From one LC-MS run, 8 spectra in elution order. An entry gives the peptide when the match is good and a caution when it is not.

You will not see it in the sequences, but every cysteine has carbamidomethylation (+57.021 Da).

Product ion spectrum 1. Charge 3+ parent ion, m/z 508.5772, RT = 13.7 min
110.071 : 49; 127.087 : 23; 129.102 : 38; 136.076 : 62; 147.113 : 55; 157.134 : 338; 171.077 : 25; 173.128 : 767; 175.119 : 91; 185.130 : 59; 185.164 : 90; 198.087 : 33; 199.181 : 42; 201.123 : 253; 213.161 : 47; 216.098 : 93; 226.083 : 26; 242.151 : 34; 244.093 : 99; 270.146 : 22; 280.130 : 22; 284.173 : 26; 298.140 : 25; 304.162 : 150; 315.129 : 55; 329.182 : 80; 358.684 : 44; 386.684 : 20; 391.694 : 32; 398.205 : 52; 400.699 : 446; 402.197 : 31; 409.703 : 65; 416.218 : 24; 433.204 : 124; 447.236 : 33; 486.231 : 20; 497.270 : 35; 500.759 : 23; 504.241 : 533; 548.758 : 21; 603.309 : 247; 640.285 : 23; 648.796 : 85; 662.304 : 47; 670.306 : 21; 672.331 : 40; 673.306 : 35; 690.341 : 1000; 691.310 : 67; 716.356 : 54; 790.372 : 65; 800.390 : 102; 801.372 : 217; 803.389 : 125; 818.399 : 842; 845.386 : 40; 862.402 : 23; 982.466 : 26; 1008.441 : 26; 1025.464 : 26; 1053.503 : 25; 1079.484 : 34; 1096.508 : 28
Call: AINEAYK(carb)EDYHK, probability 90%
Modifications: carbamylation on K7
Elemental formula: C67H98N18O23
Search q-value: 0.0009
Protein: Annexin A6 (ANXA6, P08133)
Position in protein: 472-483
Explained peaks:
110.071 : 49 (imm. H); 127.087 : 23 (unknown); 129.102 : 38 (y1-H2O); 136.076 : 62 (imm. Y); 147.113 : 55 (y1); 157.134 : 338 (a2); 171.077 : 25 (unknown); 173.128 : 767 (unknown); 175.119 : 91 (unknown); 185.130 : 59 (b2); 185.164 : 90 (unknown); 198.087 : 33 (unknown); 199.181 : 42 (unknown); 201.123 : 253 (unknown); 213.161 : 47 (unknown); 216.098 : 93 (unknown); 226.083 : 26 (unknown); 242.151 : 34 (unknown); 244.093 : 99 (unknown); 270.146 : 22 (unknown); 280.130 : 22 (unknown); 284.173 : 26 (y2); 298.140 : 25 (unknown); 304.162 : 150 (unknown); 315.129 : 55 (internal-NEA); 329.182 : 80 (unknown); 358.684 : 44 (unknown); 386.684 : 20 (unknown); 391.694 : 32 (unknown); 398.205 : 52 (unknown); 400.699 : 446 (unknown); 402.197 : 31 (unknown); 409.703 : 65 (unknown); 416.218 : 24 (unknown); 433.204 : 124 (unknown); 447.236 : 33 (y3); 486.231 : 20 (unknown); 497.270 : 35 (unknown); 500.759 : 23 (unknown); 504.241 : 533 (y7-H2O++); 548.758 : 21 (y8++); 603.309 : 247 (unknown); 640.285 : 23 (unknown); 648.796 : 85 (unknown); 662.304 : 47 (b6); 670.306 : 21 (y10++); 672.331 : 40 (unknown); 673.306 : 35 (y5-H2O); 690.341 : 1000 (unknown); 691.310 : 67 (y5); 716.356 : 54 (unknown); 790.372 : 65 (unknown); 800.390 : 102 (unknown); 801.372 : 217 (unknown); 803.389 : 125 (unknown); 818.399 : 842 (unknown); 845.386 : 40 (y6-NH3); 862.402 : 23 (y6); 982.466 : 26 (unknown); 1008.441 : 26 (y7-NH3); 1025.464 : 26 (y7); 1053.503 : 25 (unknown); 1079.484 : 34 (y8-NH3); 1096.508 : 28 (y8)

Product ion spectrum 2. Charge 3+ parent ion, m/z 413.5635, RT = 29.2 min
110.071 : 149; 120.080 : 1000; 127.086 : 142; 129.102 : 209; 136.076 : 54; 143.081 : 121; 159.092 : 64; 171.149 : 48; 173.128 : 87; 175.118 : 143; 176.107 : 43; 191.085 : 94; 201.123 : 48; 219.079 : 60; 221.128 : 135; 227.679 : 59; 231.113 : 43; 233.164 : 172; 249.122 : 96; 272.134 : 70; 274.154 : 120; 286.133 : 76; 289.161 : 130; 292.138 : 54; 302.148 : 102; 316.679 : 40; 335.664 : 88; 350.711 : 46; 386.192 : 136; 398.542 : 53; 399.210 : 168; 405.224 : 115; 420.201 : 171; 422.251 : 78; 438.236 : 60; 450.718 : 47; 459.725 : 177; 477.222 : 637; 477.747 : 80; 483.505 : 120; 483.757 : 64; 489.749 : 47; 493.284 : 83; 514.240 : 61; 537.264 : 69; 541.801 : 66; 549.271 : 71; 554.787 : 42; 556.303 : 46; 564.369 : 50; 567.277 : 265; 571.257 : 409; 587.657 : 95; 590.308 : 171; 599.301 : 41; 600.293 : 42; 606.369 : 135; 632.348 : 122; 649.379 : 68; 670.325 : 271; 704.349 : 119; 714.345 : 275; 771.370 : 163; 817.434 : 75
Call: LK(carb)HLNLGMNR, probability 65%; (carb)-LKHLNLGMNR, probability 25%
Protein: Ras suppressor protein 1 (RSU1, Q15404)
Position in protein: 88-97
Explained peaks for the first candidate:
110.071 : 149 (imm. H); 120.080 : 1000 (unknown); 127.086 : 142 (unknown); 129.102 : 209 (unknown); 136.076 : 54 (unknown); 143.081 : 121 (unknown); 159.092 : 64 (unknown); 171.149 : 48 (unknown); 173.128 : 87 (unknown); 175.118 : 143 (y1); 176.107 : 43 (unknown); 191.085 : 94 (unknown); 201.123 : 48 (unknown); 219.079 : 60 (unknown); 221.128 : 135 (unknown); 227.679 : 59 (unknown); 231.113 : 43 (unknown); 233.164 : 172 (unknown); 249.122 : 96 (unknown); 272.134 : 70 (y2-NH3); 274.154 : 120 (unknown); 286.133 : 76 (unknown); 289.161 : 130 (y2); 292.138 : 54 (unknown); 302.148 : 102 (unknown); 316.679 : 40 (b5-NH3++); 335.664 : 88 (unknown); 350.711 : 46 (unknown); 386.192 : 136 (unknown); 398.542 : 53 (unknown); 399.210 : 168 (unknown); 405.224 : 115 (b3-NH3); 420.201 : 171 (y3); 422.251 : 78 (b3); 438.236 : 60 (unknown); 450.718 : 47 (unknown); 459.725 : 177 (unknown); 477.222 : 637 (y4); 477.747 : 80 (y8++); 483.505 : 120 (unknown); 483.757 : 64 (unknown); 489.749 : 47 (unknown); 493.284 : 83 (unknown); 514.240 : 61 (unknown); 537.264 : 69 (unknown); 541.801 : 66 (unknown); 549.271 : 71 (unknown); 554.787 : 42 (y9-NH3++); 556.303 : 46 (unknown); 564.369 : 50 (unknown); 567.277 : 265 (unknown); 571.257 : 409 (unknown); 587.657 : 95 (unknown); 590.308 : 171 (y5); 599.301 : 41 (unknown); 600.293 : 42 (unknown); 606.369 : 135 (unknown); 632.348 : 122 (b5-NH3); 649.379 : 68 (b5); 670.325 : 271 (unknown); 704.349 : 119 (y6); 714.345 : 275 (unknown); 771.370 : 163 (unknown); 817.434 : 75 (y7)

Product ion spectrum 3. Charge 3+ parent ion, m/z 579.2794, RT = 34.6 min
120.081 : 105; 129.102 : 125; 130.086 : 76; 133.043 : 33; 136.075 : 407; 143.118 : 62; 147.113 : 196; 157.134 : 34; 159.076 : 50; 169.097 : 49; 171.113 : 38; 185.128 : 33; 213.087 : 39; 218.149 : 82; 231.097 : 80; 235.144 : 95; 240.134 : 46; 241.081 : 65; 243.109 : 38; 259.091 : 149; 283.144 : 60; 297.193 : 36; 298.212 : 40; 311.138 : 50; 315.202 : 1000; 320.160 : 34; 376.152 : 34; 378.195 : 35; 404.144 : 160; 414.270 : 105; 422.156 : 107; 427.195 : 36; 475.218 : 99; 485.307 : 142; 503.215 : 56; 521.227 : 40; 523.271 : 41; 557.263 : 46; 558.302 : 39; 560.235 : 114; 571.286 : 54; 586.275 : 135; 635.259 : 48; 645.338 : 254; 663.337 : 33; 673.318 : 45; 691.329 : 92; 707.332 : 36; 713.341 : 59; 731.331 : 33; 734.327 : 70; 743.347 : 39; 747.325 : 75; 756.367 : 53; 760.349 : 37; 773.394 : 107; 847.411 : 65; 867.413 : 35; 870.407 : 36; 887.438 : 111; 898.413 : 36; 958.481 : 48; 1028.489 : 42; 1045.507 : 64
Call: EEYVGLSANQCAVPAK, probability 99%
Modifications: only the fixed ones
Elemental formula: C74H118N20O26S
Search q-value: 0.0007
Protein: Trefoil factor 3 (TFF3, Q07654)
Position in protein: 22-37
Explained peaks:
120.081 : 105 (unknown); 129.102 : 125 (y1-H2O); 130.086 : 76 (y1-NH3); 133.043 : 33 (imm. C(cam)); 136.075 : 407 (imm. Y); 143.118 : 62 (internal-GL-CO); 147.113 : 196 (y1); 157.134 : 34 (unknown); 159.076 : 50 (internal-SA); 169.097 : 49 (internal-PA); 171.113 : 38 (internal-GL); 185.128 : 33 (unknown); 213.087 : 39 (unknown); 218.149 : 82 (y2); 231.097 : 80 (a2); 235.144 : 95 (unknown); 240.134 : 46 (unknown); 241.081 : 65 (b2-H2O); 243.109 : 38 (internal-NQ); 259.091 : 149 (b2); 283.144 : 60 (unknown); 297.193 : 36 (y3-H2O); 298.212 : 40 (unknown); 311.138 : 50 (unknown); 315.202 : 1000 (y3); 320.160 : 34 (internal-YVG); 376.152 : 34 (unknown); 378.195 : 35 (unknown); 404.144 : 160 (b3-H2O); 414.270 : 105 (y4); 422.156 : 107 (b3); 427.195 : 36 (unknown); 475.218 : 99 (unknown); 485.307 : 142 (y5); 503.215 : 56 (b4-H2O); 521.227 : 40 (b4); 523.271 : 41 (unknown); 557.263 : 46 (unknown); 558.302 : 39 (unknown); 560.235 : 114 (b5-H2O); 571.286 : 54 (y11-NH3++); 586.275 : 135 (unknown); 635.259 : 48 (unknown); 645.338 : 254 (y6); 663.337 : 33 (a6); 673.318 : 45 (b6-H2O); 691.329 : 92 (b6); 707.332 : 36 (unknown); 713.341 : 59 (unknown); 731.331 : 33 (unknown); 734.327 : 70 (unknown); 743.347 : 39 (unknown); 747.325 : 75 (unknown); 756.367 : 53 (y7-NH3); 760.349 : 37 (b7-H2O); 773.394 : 107 (y7); 847.411 : 65 (unknown); 867.413 : 35 (unknown); 870.407 : 36 (y8-NH3); 887.438 : 111 (y8); 898.413 : 36 (unknown); 958.481 : 48 (y9); 1028.489 : 42 (y10-NH3); 1045.507 : 64 (y10)

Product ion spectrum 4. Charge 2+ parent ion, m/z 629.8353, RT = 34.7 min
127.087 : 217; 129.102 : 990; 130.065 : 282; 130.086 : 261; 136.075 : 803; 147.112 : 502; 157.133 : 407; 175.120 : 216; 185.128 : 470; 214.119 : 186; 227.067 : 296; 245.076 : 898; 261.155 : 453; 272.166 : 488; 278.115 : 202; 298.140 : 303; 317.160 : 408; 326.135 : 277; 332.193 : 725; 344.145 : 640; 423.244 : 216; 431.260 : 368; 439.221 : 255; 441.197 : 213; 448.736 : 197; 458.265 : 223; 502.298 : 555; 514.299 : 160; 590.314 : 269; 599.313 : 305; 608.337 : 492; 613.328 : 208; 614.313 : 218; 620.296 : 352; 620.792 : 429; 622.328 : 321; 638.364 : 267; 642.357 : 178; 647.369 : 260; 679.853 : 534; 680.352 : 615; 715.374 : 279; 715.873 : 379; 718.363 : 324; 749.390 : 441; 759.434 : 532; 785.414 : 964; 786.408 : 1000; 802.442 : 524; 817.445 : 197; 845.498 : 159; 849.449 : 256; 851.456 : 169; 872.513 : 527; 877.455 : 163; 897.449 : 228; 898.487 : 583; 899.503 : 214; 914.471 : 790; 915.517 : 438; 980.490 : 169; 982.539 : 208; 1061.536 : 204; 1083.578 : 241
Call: EDVLK(carb)EAVANK, probability 90%
Modifications: carbamylation on K5
Elemental formula: C53H91N15O20
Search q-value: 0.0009
Protein: Cathepsin S (CTSS, P25774)
Position in protein: 235-245
Explained peaks:
127.087 : 217 (unknown); 129.102 : 990 (y1-H2O); 130.065 : 282 (unknown); 130.086 : 261 (y1-NH3); 136.075 : 803 (unknown); 147.112 : 502 (y1); 157.133 : 407 (unknown); 175.120 : 216 (unknown); 185.128 : 470 (unknown); 214.119 : 186 (unknown); 227.067 : 296 (b2-H2O); 245.076 : 898 (b2); 261.155 : 453 (y2); 272.166 : 488 (unknown); 278.115 : 202 (unknown); 298.140 : 303 (unknown); 317.160 : 408 (unknown); 326.135 : 277 (b3-H2O); 332.193 : 725 (y3); 344.145 : 640 (b3); 423.244 : 216 (unknown); 431.260 : 368 (y4); 439.221 : 255 (b4-H2O); 441.197 : 213 (unknown); 448.736 : 197 (unknown); 458.265 : 223 (y8++); 502.298 : 555 (y5); 514.299 : 160 (unknown); 590.314 : 269 (unknown); 599.313 : 305 (unknown); 608.337 : 492 (unknown); 613.328 : 208 (y6-H2O); 614.313 : 218 (y6-NH3); 620.296 : 352 (unknown); 620.792 : 429 (unknown); 622.328 : 321 (unknown); 638.364 : 267 (unknown); 642.357 : 178 (unknown); 647.369 : 260 (unknown); 679.853 : 534 (unknown); 680.352 : 615 (unknown); 715.374 : 279 (unknown); 715.873 : 379 (unknown); 718.363 : 324 (unknown); 749.390 : 441 (unknown); 759.434 : 532 (unknown); 785.414 : 964 (y7-NH3); 786.408 : 1000 (unknown); 802.442 : 524 (y7); 817.445 : 197 (unknown); 845.498 : 159 (unknown); 849.449 : 256 (unknown); 851.456 : 169 (unknown); 872.513 : 527 (unknown); 877.455 : 163 (unknown); 897.449 : 228 (unknown); 898.487 : 583 (y8-NH3); 899.503 : 214 (unknown); 914.471 : 790 (unknown); 915.517 : 438 (y8); 980.490 : 169 (unknown); 982.539 : 208 (unknown); 1061.536 : 204 (unknown); 1083.578 : 241 (unknown)

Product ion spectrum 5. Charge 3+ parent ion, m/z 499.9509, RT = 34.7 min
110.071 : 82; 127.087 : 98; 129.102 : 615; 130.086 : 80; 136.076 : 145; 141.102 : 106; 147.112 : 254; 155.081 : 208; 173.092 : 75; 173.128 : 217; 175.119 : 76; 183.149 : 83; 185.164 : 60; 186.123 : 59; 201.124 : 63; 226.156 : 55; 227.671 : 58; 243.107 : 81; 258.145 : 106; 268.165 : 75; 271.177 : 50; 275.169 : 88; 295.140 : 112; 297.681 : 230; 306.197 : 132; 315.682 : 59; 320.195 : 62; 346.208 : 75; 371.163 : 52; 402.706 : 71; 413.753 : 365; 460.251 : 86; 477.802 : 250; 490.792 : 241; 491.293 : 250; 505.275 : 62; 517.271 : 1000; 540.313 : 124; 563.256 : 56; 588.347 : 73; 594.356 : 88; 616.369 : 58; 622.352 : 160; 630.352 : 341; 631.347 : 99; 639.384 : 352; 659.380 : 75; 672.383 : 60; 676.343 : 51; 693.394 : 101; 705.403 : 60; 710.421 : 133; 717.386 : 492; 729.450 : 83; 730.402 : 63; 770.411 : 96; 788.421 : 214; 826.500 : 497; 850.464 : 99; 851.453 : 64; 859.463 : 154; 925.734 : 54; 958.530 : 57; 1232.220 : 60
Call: APVTK(carb)VAASIGNAQK, probability 80%; (carb)-APVTKVAASIGNAQK, probability 5%
Protein: PDZ and LIM domain protein 1 (PDLIM1, O00151)
Position in protein: 242-256
Explained peaks for the first candidate:
110.071 : 82 (unknown); 127.087 : 98 (unknown); 129.102 : 615 (y1-H2O); 130.086 : 80 (y1-NH3); 136.076 : 145 (unknown); 141.102 : 106 (a2); 147.112 : 254 (y1); 155.081 : 208 (unknown); 173.092 : 75 (unknown); 173.128 : 217 (internal-VT-CO); 175.119 : 76 (unknown); 183.149 : 83 (unknown); 185.164 : 60 (unknown); 186.123 : 59 (unknown); 201.124 : 63 (internal-VT); 226.156 : 55 (unknown); 227.671 : 58 (unknown); 243.107 : 81 (internal-GNA); 258.145 : 106 (y2-NH3); 268.165 : 75 (b3); 271.177 : 50 (internal-K(carb)V); 275.169 : 88 (y2); 295.140 : 112 (unknown); 297.681 : 230 (unknown); 306.197 : 132 (unknown); 315.682 : 59 (y6++); 320.195 : 62 (b6++); 346.208 : 75 (y3); 371.163 : 52 (unknown); 402.706 : 71 (unknown); 413.753 : 365 (unknown); 460.251 : 86 (y4); 477.802 : 250 (unknown); 490.792 : 241 (unknown); 491.293 : 250 (b10++); 505.275 : 62 (unknown); 517.271 : 1000 (y5); 540.313 : 124 (b5); 563.256 : 56 (unknown); 588.347 : 73 (unknown); 594.356 : 88 (unknown); 616.369 : 58 (unknown); 622.352 : 160 (b6-NH3); 630.352 : 341 (y6); 631.347 : 99 (unknown); 639.384 : 352 (b6); 659.380 : 75 (unknown); 672.383 : 60 (unknown); 676.343 : 51 (unknown); 693.394 : 101 (b7-NH3); 705.403 : 60 (unknown); 710.421 : 133 (b7); 717.386 : 492 (y7); 729.450 : 83 (unknown); 730.402 : 63 (unknown); 770.411 : 96 (y8-H2O); 788.421 : 214 (y8); 826.500 : 497 (unknown); 850.464 : 99 (b9-H2O); 851.453 : 64 (b9-NH3); 859.463 : 154 (y9); 925.734 : 54 (unknown); 958.530 : 57 (y10); 1232.220 : 60 (unknown)

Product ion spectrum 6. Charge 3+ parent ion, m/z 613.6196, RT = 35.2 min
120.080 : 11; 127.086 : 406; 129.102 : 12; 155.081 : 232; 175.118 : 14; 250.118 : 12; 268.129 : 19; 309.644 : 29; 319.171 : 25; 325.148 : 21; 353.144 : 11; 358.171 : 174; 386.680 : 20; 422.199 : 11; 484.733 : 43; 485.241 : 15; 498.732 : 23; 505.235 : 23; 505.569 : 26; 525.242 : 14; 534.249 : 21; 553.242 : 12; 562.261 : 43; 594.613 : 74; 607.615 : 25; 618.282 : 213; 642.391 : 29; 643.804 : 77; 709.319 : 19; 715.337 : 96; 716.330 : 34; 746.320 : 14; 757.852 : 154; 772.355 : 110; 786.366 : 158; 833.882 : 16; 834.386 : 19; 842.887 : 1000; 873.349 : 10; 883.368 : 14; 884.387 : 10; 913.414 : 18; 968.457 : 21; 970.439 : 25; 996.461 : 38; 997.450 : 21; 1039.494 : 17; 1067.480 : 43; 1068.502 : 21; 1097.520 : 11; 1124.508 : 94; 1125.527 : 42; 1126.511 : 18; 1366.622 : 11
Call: (carb)-LRDGETGWFPEDFAR, probability 35%; something else, probability 65%
Explained peaks:
120.080 : 11 (imm. F); 127.086 : 406 (unknown); 129.102 : 12 (a1); 155.081 : 232 (unknown); 175.118 : 14 (y1); 250.118 : 12 (unknown); 268.129 : 19 (unknown); 309.644 : 29 (unknown); 319.171 : 25 (unknown); 325.148 : 21 (unknown); 353.144 : 11 (unknown); 358.171 : 174 (b6++); 386.680 : 20 (b7++); 422.199 : 11 (unknown); 484.733 : 43 (unknown); 485.241 : 15 (b4); 498.732 : 23 (unknown); 505.235 : 23 (unknown); 505.569 : 26 (unknown); 525.242 : 14 (y8-H2O++); 534.249 : 21 (y8++); 553.242 : 12 (unknown); 562.261 : 43 (unknown); 594.613 : 74 (unknown); 607.615 : 25 (p-H2O+++); 618.282 : 213 (unknown); 642.391 : 29 (unknown); 643.804 : 77 (unknown); 709.319 : 19 (unknown); 715.337 : 96 (b6); 716.330 : 34 (y6-H2O); 746.320 : 14 (unknown); 757.852 : 154 (unknown); 772.355 : 110 (b7); 786.366 : 158 (unknown); 833.882 : 16 (unknown); 834.386 : 19 (unknown); 842.887 : 1000 (unknown); 873.349 : 10 (unknown); 883.368 : 14 (unknown); 884.387 : 10 (unknown); 913.414 : 18 (unknown); 968.457 : 21 (unknown); 970.439 : 25 (unknown); 996.461 : 38 (unknown); 997.450 : 21 (unknown); 1039.494 : 17 (unknown); 1067.480 : 43 (y8); 1068.502 : 21 (unknown); 1097.520 : 11 (unknown); 1124.508 : 94 (y9); 1125.527 : 42 (unknown); 1126.511 : 18 (unknown); 1366.622 : 11 (unknown)

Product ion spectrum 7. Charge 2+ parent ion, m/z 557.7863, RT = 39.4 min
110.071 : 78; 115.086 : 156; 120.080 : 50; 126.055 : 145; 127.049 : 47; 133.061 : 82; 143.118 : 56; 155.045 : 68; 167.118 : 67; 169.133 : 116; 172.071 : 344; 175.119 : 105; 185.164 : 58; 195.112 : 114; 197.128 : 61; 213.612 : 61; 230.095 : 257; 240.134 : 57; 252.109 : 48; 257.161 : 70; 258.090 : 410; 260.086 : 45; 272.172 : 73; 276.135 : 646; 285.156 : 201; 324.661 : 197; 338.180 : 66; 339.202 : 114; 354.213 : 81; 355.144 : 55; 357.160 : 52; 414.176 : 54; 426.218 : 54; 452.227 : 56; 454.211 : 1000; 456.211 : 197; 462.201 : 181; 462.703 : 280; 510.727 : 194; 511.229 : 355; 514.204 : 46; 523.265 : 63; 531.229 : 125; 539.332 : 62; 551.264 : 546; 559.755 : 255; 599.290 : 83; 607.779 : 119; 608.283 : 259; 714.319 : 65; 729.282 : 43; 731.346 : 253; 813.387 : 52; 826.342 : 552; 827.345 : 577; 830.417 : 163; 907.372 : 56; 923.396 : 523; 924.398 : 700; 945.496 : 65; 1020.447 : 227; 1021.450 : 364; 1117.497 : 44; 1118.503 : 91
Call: GNLVSIHNFN, probability 85%; something else, probability 15%
Modifications: none
Elemental formula: C49H75N15O15
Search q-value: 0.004
Protein: Bone marrow proteoglycan (PRG2, P13727)
Position in protein: 131-140
Explained peaks:
110.071 : 78 (imm. H); 115.086 : 156 (unknown); 120.080 : 50 (imm. F); 126.055 : 145 (unknown); 127.049 : 47 (unknown); 133.061 : 82 (y1); 143.118 : 56 (unknown); 155.045 : 68 (b2-NH3); 167.118 : 67 (unknown); 169.133 : 116 (unknown); 172.071 : 344 (b2); 175.119 : 105 (unknown); 185.164 : 58 (unknown); 195.112 : 114 (unknown); 197.128 : 61 (unknown); 213.612 : 61 (unknown); 230.095 : 257 (unknown); 240.134 : 57 (unknown); 252.109 : 48 (unknown); 257.161 : 70 (a3); 258.090 : 410 (unknown); 260.086 : 45 (unknown); 272.172 : 73 (unknown); 276.135 : 646 (unknown); 285.156 : 201 (b3); 324.661 : 197 (unknown); 338.180 : 66 (unknown); 339.202 : 114 (unknown); 354.213 : 81 (unknown); 355.144 : 55 (unknown); 357.160 : 52 (unknown); 414.176 : 54 (unknown); 426.218 : 54 (unknown); 452.227 : 56 (unknown); 454.211 : 1000 (unknown); 456.211 : 197 (unknown); 462.201 : 181 (unknown); 462.703 : 280 (unknown); 510.727 : 194 (unknown); 511.229 : 355 (unknown); 514.204 : 46 (y4-NH3); 523.265 : 63 (unknown); 531.229 : 125 (y4); 539.332 : 62 (unknown); 551.264 : 546 (unknown); 559.755 : 255 (unknown); 599.290 : 83 (unknown); 607.779 : 119 (unknown); 608.283 : 259 (unknown); 714.319 : 65 (y6-NH3); 729.282 : 43 (unknown); 731.346 : 253 (y6); 813.387 : 52 (y7-NH3); 826.342 : 552 (unknown); 827.345 : 577 (unknown); 830.417 : 163 (y7); 907.372 : 56 (unknown); 923.396 : 523 (unknown); 924.398 : 700 (unknown); 945.496 : 65 (unknown); 1020.447 : 227 (unknown); 1021.450 : 364 (unknown); 1117.497 : 44 (unknown); 1118.503 : 91 (unknown)

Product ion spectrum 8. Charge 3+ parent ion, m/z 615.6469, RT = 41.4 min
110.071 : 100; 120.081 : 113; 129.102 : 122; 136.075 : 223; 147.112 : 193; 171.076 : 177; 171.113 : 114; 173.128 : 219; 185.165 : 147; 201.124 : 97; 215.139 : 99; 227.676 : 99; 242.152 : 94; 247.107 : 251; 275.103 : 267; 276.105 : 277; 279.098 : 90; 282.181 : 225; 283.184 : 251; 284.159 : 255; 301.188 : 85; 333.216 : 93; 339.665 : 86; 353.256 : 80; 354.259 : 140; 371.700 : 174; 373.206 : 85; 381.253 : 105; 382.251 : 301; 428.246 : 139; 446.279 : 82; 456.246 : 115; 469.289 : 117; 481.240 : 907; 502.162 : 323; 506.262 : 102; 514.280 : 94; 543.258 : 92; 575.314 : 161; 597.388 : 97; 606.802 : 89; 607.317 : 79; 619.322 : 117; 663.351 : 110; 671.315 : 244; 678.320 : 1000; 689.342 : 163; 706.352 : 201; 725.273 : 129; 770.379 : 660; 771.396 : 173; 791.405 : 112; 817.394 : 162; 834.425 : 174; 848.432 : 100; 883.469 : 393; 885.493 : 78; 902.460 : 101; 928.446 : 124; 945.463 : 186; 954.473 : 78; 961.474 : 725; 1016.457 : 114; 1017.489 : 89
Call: LEYHQVIQQMEQK(carb)K, probability 90%
Modifications: carbamylation on K13
Elemental formula: C80H129N23O25S
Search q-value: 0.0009
Protein: Nucleobindin-2 (NUCB2, P80303)
Position in protein: 387-400
Explained peaks:
110.071 : 100 (imm. H); 120.081 : 113 (unknown); 129.102 : 122 (y1-H2O); 136.075 : 223 (imm. Y); 147.112 : 193 (y1); 171.076 : 177 (unknown); 171.113 : 114 (unknown); 173.128 : 219 (unknown); 185.165 : 147 (unknown); 201.124 : 97 (unknown); 215.139 : 99 (a2); 227.676 : 99 (unknown); 242.152 : 94 (unknown); 247.107 : 251 (unknown); 275.103 : 267 (unknown); 276.105 : 277 (unknown); 279.098 : 90 (unknown); 282.181 : 225 (unknown); 283.184 : 251 (unknown); 284.159 : 255 (unknown); 301.188 : 85 (y2-NH3); 333.216 : 93 (unknown); 339.665 : 86 (unknown); 353.256 : 80 (unknown); 354.259 : 140 (unknown); 371.700 : 174 (unknown); 373.206 : 85 (unknown); 381.253 : 105 (unknown); 382.251 : 301 (unknown); 428.246 : 139 (unknown); 446.279 : 82 (y3); 456.246 : 115 (unknown); 469.289 : 117 (unknown); 481.240 : 907 (unknown); 502.162 : 323 (unknown); 506.262 : 102 (b8++); 514.280 : 94 (unknown); 543.258 : 92 (b4); 575.314 : 161 (y4); 597.388 : 97 (unknown); 606.802 : 89 (unknown); 607.317 : 79 (unknown); 619.322 : 117 (unknown); 663.351 : 110 (unknown); 671.315 : 244 (b5); 678.320 : 1000 (unknown); 689.342 : 163 (y5-NH3); 706.352 : 201 (y5); 725.273 : 129 (unknown); 770.379 : 660 (b6); 771.396 : 173 (unknown); 791.405 : 112 (unknown); 817.394 : 162 (y6-NH3); 834.425 : 174 (y6); 848.432 : 100 (unknown); 883.469 : 393 (b7); 885.493 : 78 (unknown); 902.460 : 101 (unknown); 928.446 : 124 (unknown); 945.463 : 186 (y7-NH3); 954.473 : 78 (unknown); 961.474 : 725 (unknown); 1016.457 : 114 (unknown); 1017.489 : 89 (unknown)

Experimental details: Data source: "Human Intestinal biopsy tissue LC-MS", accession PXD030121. Derived from Homo sapiens. Experimental condition: material: colon biopsy tissue; clinical group: severe ulcerative colitis; treatment: none (no infliximab history). Digestion enzyme: trypsin. Measured on Orbitrap Exploris 480 (HCD).